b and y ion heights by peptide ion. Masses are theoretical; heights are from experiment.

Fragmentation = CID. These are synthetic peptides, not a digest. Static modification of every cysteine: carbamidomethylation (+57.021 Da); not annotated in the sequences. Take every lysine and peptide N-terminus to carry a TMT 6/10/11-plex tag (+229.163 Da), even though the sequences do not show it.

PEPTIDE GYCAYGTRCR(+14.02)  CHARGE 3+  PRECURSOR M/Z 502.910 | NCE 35
| 189.135 | 14 | (y1);
| 253.137 | 2 | (y3++);
| 287.192 | 5 | (b1);
| 303.661 | 3 | (y4++);
| 332.171 | 7 | (y5++);
| 349.165 | 16 | (y2);
| 413.703 | 9 | (y6++);
| 449.222 | 9 | (y7++);
| 450.255 | 22 | (b2);
| 529.237 | 9 | (y8++);
| 579.782 | 20 | (b8++);
| 606.314 | 3 | (y4);
| 610.286 | 44 | (b3);
| 659.797 | 25 | (b9++);
| 663.336 | 7 | (y5);
| 681.323 | 100 | (b4);
| 826.399 | 2 | (y6);
| 844.386 | 12 | (b5);
| 901.408 | 6 | (b6);
| 1002.455 | 2 | (b7)

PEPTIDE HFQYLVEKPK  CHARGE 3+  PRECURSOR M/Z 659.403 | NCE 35
| 321.682 | 8 | (b3++);
| 367.229 | 22 | (b1);
| 376.276 | 21 | (y1);
| 403.213 | 21 | (b4++);
| 415.797 | 51 | (y3++);
| 459.755 | 6 | (b5++);
| 473.328 | 83 | (y2);
| 480.318 | 24 | (y4++);
| 509.290 | 1 | (b6++);
| 514.298 | 16 | (b2);
| 529.852 | 28 | (y5++);
| 573.811 | 4 | (b7++);
| 586.394 | 21 | (y6++);
| 642.356 | 20 | (b3);
| 667.926 | 14 | (y7++);
| 731.955 | 15 | (y8++);
| 752.440 | 100 | (b8++);
| 800.966 | 3 | (b9++);
| 805.419 | 66 | (b4);
| 830.586 | 9 | (y3);
| 918.503 | 13 | (b5);
| 959.629 | 11 | (y4);
| 1017.572 | 11 | (b6);
| 1058.697 | 10 | (y5);
| 1146.615 | 22 | (b7);
| 1171.781 | 4 | (y6);
| 1334.845 | 2 | (y7);
| 1462.903 | 1 | (y8)

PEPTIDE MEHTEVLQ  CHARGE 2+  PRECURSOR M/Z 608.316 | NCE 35
| 260.160 | 2 | (y2);
| 359.229 | 3 | (y3);
| 364.684 | 1 | (b4++);
| 428.214 | 1 | (y7++);
| 429.205 | 12 | (b5++);
| 478.739 | 100 | (b6++);
| 488.271 | 4 | (y4);
| 490.253 | 4 | (b2);
| 535.281 | 94 | (b7++);
| 627.312 | 3 | (b3);
| 726.378 | 2 | (y6);
| 728.360 | 2 | (b4);
| 855.421 | 1 | (y7);
| 857.402 | 5 | (b5);
| 956.471 | 13 | (b6);
| 1069.555 | 3 | (b7)